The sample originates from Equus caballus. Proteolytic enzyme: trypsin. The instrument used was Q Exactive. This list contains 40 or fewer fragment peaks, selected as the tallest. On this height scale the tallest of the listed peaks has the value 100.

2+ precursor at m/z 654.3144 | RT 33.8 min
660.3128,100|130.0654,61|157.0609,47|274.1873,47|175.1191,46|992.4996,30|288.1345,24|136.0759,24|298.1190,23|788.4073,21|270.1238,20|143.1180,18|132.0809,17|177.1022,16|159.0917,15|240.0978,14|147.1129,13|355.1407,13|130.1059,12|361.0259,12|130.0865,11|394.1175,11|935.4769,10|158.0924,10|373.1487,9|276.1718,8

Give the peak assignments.
158.0924	y1-NH3
159.0917	imm. W
175.1191	y1
274.1873	y2
276.1718	internal FK
288.1345	a2
298.1190	b2-H2O
355.1407	b3-H2O
373.1487	b3
660.3128	y5
788.4073	y6
935.4769	y7
992.4996	y8

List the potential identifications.
EWGFKPC[Carbamidomethyl]EVR, probability 0.99

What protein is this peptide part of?
Guanine deaminase (GDA, A0A9L0RZV4), residues 57 to 66.

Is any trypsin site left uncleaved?
Zero.

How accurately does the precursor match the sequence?
m/z (calc) = 654.3137; error = +1.1 ppm.